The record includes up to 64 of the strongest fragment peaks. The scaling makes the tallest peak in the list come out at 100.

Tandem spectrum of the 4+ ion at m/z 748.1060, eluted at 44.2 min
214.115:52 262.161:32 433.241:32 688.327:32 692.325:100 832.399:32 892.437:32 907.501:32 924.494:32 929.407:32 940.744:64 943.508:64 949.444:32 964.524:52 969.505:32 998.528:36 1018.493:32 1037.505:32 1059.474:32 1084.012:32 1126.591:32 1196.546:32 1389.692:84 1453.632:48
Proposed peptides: {"GLPPAHNPWEPKPDWAC[Carbamidomethyl]SGSLGSDTGQK": "tentative"}
Neutral mass: 2988.395 Da
Peak identities: 433.241 y4, 692.325 y7, 892.437 y9, 949.444 y10, 1453.632 y14, 1018.493 y11-18, 1084.012 b20-18^2

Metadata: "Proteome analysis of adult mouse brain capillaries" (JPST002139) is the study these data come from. Organism(s): Mus musculus. Conditions of this sample: time: adult. Protein digestion was performed with trypsin. Instrument: TripleTOF 5600.